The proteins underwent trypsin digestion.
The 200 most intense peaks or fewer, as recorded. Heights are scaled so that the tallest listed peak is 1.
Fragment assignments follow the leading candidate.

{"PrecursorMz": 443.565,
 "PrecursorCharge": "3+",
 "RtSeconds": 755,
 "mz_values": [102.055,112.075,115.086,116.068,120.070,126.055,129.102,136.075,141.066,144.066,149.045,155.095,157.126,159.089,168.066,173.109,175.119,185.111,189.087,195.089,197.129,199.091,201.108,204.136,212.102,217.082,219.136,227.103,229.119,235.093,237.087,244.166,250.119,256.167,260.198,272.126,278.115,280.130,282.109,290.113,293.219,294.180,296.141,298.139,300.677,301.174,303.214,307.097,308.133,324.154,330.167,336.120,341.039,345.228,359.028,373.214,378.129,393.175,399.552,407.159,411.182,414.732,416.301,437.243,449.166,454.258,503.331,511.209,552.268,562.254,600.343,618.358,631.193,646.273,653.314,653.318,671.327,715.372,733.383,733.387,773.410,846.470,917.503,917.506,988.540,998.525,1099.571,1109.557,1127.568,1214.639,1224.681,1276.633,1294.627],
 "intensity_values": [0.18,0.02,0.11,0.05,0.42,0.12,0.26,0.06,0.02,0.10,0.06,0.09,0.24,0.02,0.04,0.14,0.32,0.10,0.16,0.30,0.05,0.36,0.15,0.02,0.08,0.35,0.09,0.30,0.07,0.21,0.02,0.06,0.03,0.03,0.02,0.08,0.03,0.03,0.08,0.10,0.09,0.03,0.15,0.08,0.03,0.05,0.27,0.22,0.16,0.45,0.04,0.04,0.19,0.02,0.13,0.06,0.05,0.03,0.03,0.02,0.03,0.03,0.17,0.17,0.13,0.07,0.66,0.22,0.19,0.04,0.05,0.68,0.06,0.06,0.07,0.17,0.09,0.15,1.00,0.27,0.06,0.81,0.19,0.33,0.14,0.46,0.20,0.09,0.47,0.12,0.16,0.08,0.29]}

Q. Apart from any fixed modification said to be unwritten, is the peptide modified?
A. No modifications to list.

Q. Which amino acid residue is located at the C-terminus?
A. That is arginine (R).

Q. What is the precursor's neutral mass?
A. 1327.673 Da, found by subtracting 1.00728 from the m/z and multiplying the difference by 3.

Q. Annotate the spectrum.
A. 175.119 y1 +R; 303.214 y2 +K; 416.301 y3 +L; 503.331 y4 +S; 618.358 y5 +D; 733.383 y6 +D; 846.470 y7 +L; 917.506 y8 +A; 988.540 y9 +A; 1214.639 y11 +PE; 212.102 b2 +NP; 600.343 y5-18; 300.677 y5-18(2+); 715.372 y6-18; 414.732 y7-18(2+); 1099.571 y10-18; 256.167 internal AAL; 272.126 internal EAA; 280.130 internal PEA-18; 298.139 internal PEA; 102.055 imm(E)

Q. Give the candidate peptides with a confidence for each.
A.
#1 NPEAALDDSLKR (0.99)

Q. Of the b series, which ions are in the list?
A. b2.

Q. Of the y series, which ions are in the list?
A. y1, y2, y3, y4, y5, y6, y7, y8, y9 and y11.

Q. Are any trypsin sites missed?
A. Yes, 1; the enzyme did not cut after K11.

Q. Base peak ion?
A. Peak m/z 733.383 -> y6: the last 6 residues (DDSLKR), charge 1+.